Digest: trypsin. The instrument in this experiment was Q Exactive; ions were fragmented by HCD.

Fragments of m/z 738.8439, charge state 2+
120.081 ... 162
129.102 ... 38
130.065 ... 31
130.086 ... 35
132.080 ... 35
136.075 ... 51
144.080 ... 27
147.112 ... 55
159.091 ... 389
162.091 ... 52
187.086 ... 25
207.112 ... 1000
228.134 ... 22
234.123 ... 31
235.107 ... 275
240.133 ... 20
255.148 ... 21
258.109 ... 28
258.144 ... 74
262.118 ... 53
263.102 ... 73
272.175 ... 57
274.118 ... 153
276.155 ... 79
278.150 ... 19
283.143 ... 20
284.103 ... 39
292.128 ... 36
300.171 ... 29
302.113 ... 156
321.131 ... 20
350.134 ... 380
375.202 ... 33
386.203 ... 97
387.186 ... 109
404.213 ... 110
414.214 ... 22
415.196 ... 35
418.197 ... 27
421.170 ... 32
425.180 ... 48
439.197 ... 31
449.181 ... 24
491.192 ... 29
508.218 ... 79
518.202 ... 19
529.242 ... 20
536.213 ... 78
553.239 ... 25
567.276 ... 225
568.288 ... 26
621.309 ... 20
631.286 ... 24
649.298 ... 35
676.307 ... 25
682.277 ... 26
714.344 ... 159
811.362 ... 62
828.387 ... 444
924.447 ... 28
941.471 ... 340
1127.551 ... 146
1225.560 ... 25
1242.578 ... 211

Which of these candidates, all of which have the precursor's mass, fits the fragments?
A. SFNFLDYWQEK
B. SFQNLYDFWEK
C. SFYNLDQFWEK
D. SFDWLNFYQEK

Choice D (SFDWLNFYQEK). Matching b and y ions: 5 for A, 4 for B, 4 for C and 13 for D.

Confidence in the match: 0.99
Interpreted peaks:
F immonium	120.081
y1-H2O	129.102
y1-NH3	130.086
Y immonium	136.075
y1	147.112
W immonium	159.091
a2	207.112
internal-LN	228.134
internal-NF-CO	234.123
b2	235.107
internal-QE	258.109
y2-H2O	258.144
internal-NF	262.118
internal-FD	263.102
internal-WL-CO	272.175
internal-DW-CO	274.118
y2	276.155
internal-YQ	292.128
internal-WL	300.171
internal-DW	302.113
b3	350.134
internal-LNF	375.202
y3-H2O	386.203
y3-NH3	387.186
y3	404.213
internal-WLN	414.214
internal-DWL	415.196
internal-YQE	421.170
internal-NFY	425.180
internal-FYQ	439.197
internal-FDW	449.181
a4	508.218
b4-H2O	518.202
internal-DWLN	529.242
b4	536.213
internal-NFYQ	553.239
y4	567.276
b5-H2O	631.286
b5	649.298
y5	714.344
y6-NH3	811.362
y6	828.387
y7-NH3	924.447
y7	941.471
y8	1127.551
y9-NH3	1225.560
y9	1242.578